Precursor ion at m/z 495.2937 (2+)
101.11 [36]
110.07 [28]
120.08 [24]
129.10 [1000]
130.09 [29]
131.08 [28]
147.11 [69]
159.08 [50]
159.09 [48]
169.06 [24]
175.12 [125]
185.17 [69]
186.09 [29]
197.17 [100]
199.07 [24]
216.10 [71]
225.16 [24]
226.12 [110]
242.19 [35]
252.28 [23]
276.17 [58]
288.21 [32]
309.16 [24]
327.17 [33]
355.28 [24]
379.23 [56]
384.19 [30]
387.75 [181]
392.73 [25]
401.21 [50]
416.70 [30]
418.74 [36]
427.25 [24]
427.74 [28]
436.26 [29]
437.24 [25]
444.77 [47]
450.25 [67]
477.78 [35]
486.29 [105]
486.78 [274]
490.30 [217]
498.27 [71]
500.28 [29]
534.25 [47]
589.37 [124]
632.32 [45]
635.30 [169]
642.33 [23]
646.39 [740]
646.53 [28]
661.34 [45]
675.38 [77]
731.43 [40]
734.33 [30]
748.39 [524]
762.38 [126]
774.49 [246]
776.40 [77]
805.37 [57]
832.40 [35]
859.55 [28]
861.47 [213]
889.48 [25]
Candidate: TNKGVTLTR, 99%
Molecular formula: C41H76N14O14; Precursor error: +6.4 ppm; Backbone bonds with an ion: 7 of 8; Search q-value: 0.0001; Species: Acididesulfobacillus acetoxydans; Stretches of unproven order: T6-L7
Interpreted peaks: 646.39 y6; 486.78 precursor-NH3++; 774.49 y7; 490.30 y4; 387.75 y7++; 175.12 y1; 589.37 y5; 486.29 precursor-H2O++; 216.10 b2; 276.17 y2; 379.23 y7-NH3++; 401.21 b4; 444.77 y8++; 101.11 immonium K; 327.17 b3-NH3; 384.19 b4-NH3; 500.28 b5; 436.26 y8-NH3++; 199.07 b2-NH3

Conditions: This one is from Acididesulfobacillus acetoxydans. Experimental condition: strain: DSM 29876; material: cells; medium: anoxic basal medium with glycerol and yeast extract; time: mid-exponential phase; treatment: nitrate as electron acceptor (20 mM nitrate). The peptides come from proteins digested with trypsin. MS/MS on Orbitrap Exploris 480, fragmentation by HCD.